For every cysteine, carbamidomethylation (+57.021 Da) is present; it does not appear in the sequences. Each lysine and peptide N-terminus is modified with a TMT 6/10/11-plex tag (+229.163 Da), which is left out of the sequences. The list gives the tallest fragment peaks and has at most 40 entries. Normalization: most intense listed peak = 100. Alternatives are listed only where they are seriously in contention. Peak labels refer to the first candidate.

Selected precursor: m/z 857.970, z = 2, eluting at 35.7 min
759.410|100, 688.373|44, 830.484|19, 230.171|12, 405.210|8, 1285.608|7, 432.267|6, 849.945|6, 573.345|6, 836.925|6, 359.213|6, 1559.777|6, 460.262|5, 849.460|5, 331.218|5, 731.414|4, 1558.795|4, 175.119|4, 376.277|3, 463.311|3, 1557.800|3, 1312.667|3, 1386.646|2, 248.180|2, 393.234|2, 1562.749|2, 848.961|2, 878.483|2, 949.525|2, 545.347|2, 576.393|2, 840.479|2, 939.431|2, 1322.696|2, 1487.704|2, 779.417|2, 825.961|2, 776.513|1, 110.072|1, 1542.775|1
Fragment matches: 376.277 (y1+ +K) | 463.311 (y2+ +S) | 576.393 (y3+ +L) | 776.513 (y5+ +SL) | 1322.696 (y10+) | 393.234 (b1+ +Y) | 939.431 (b6+) | 848.961 (prec-H2O++) | 849.460 (prec-NH3++) | 230.171 (tag ion)
Putative IDs:
  YSNSEESLLSK [90%]
Modified residues: only the fixed ones
Elemental formula: C69[13C]8H125N15[15N]2O26
Backbone bonds with an ion: 5 of 10
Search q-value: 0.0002
Protein match: Phosphatidylinositol 4-kinase alpha (Pi4ka, O08662)
Protein positions: 191-201
Organism: Rattus norvegicus
Stretches of unproven order: S2-E6, S7-L8

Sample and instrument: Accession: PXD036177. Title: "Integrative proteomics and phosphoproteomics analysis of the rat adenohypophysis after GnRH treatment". Origin (species): Rattus norvegicus. Digestion of the proteins employed trypsin. The spectra come from Q Exactive HF, and fragmentation was by HCD.